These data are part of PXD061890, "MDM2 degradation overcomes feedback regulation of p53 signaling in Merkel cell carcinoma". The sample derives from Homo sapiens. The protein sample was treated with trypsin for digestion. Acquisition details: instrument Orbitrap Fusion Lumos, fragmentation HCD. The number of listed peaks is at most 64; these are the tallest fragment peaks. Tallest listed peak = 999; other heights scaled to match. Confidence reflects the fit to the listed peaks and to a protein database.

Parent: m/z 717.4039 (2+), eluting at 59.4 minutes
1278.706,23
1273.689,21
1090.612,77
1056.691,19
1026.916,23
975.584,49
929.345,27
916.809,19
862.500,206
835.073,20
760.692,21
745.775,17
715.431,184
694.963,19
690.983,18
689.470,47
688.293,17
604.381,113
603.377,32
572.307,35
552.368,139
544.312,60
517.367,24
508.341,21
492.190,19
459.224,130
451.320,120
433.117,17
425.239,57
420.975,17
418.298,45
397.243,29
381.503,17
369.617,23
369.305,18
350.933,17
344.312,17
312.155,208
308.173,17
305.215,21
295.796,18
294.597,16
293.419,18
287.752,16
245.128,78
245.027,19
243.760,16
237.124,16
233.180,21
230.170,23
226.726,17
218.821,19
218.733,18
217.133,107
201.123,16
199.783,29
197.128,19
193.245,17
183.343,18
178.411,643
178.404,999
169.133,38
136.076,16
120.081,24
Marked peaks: 451.320 = y1 +K(tmtpro); 552.368 = y2 +T; 715.431 = y3 +Y; 862.500 = y4 +F; 975.584 = y5 +I; 1090.612 = y6 +D; 245.128 = b2 +FP; 459.224 = b4 +VD; 572.307 = b5 +I; 217.133 = a2; 544.312 = a5; 312.155 = internal PVD; 425.239 = internal PVDI; 120.081 = F immonium; 136.076 = Y immonium; 305.215 = cleaved tag
Call: FPVDIFYTK(tmtpro)
Confidence: 0.99
Not ruled out: none found
Chemical formula: C65[13C]7H105N11[15N]2O17; Error: +0.4 ppm; Intensity explained: 36%; From protein: Pre-mRNA-splicing factor ATP-dependent RNA helicase DHX16 (DHX16, O60231); Species: Homo sapiens